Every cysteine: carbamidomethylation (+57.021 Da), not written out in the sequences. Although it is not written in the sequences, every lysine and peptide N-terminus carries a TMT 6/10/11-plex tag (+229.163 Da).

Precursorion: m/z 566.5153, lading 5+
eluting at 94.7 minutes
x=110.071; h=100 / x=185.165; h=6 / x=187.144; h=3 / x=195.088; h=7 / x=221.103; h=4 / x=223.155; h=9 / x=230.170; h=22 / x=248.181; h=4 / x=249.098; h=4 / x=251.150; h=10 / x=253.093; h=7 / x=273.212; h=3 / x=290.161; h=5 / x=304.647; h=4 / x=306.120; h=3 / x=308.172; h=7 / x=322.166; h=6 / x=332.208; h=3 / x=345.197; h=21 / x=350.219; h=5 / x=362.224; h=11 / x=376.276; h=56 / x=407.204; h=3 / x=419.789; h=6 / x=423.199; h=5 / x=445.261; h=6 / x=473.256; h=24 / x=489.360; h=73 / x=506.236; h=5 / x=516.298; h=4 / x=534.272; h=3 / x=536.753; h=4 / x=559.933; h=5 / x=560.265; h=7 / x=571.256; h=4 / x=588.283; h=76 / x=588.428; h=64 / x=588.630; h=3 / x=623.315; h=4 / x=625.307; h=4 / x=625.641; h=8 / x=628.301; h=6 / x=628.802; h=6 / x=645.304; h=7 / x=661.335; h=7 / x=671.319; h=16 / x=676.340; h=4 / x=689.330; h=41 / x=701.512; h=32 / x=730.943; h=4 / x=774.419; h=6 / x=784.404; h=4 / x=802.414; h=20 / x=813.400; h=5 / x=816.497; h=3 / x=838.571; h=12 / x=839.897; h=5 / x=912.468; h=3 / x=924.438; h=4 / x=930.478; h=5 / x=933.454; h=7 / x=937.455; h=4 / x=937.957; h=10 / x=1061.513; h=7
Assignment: DQDTLMQHGIHDGLTVHLVIK
Confidence in the match: confident
Modified residues: only the fixed ones
Molecular formula: C119[13C]8H208N32[15N]2O36S
Bond coverage: 15 of 20
Protein: Ubiquilin-2 (Ubqln2, Q9QZM0)
Observed mass: 2827.540 Da
Fragment ions: 110.071 = immonium H; 588.283 = b3; 489.360 = y2; 588.428 = y3; 376.276 = y1; 689.330 = b4; 701.512 = y4; 473.256 = b2; 230.170 = intact tag; 345.197 = b1; 802.414 = b5; 671.319 = b4-H2O; 838.571 = y5; 251.150 = internal IH; 937.957 = b15-NH3++; 223.155 = internal IH-CO; 661.335 = a4; 560.265 = b13+++ 13C; 195.088 = internal HG; 253.093 = internal HD; 1061.513 = b7; 933.454 = b6; 308.172 = internal HGI; 628.802 = b9++ 13C; 774.419 = a5; 628.301 = b9++; 419.789 = y5++; 445.261 = a2; 559.933 = b13+++; 423.199 = internal GIHD; 350.219 = internal VHL; 937.455 = b15-H2O++; 784.404 = b5-H2O; 730.943 = y11++; 571.256 = b3-NH3

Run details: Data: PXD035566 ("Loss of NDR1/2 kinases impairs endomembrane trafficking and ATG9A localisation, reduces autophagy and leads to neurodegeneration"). Organism(s): Mus musculus. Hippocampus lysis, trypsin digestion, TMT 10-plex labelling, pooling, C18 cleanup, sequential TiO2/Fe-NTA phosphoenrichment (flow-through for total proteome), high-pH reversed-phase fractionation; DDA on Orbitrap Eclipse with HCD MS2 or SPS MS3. Sample details: strain: C57BL/6J background; material: hippocampus; time: postnatal day 20; extract: total proteome (phospho-enrichment flow-through), high-pH reversed-phase fraction; tmt mix: 5 control and 5 Ndr1/2 double knockout hippocampi; fraction: high-pH fraction 4. Cleaved with trypsin. Acquisition: HCD on Orbitrap Eclipse.